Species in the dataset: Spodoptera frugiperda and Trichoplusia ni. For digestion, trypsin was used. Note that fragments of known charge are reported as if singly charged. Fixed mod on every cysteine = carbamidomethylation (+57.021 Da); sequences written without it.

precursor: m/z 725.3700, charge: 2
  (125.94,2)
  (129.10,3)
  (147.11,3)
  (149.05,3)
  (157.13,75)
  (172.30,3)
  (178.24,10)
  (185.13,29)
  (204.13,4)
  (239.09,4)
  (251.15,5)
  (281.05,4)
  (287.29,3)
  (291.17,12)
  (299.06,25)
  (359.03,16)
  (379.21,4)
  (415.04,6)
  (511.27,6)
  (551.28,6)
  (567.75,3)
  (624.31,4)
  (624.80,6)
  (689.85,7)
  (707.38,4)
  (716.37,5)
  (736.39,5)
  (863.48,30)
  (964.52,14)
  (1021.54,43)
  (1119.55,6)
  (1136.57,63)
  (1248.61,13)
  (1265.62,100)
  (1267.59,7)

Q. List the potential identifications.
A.
1. AIEN(+0.98)GTGVRPYSGK (99%)

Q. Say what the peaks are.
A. 1265.62: y12, 157.13: a2, 1136.57: y11, 1021.54: y10, 863.48: y8, 185.13: b2, 964.52: y9, 291.17: y3, 689.85: y13++, 1119.55: y11-NH3, 511.27: y10++, 624.80: y12-NH3++, 551.28: y5, 716.37: precursor-H2O++, 624.31: y12-H2O++, 707.38: y6, 204.13: y2, 147.11: y1, 129.10: y1-H2O

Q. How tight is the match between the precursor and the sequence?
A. The calculated m/z equals 725.3703; accordingly, the error equals -0.4 ppm.

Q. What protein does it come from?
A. Alanine--tRNA ligase (LOC113501557, A0A7E5WDQ2, Trichoplusia ni), residues 269 to 282.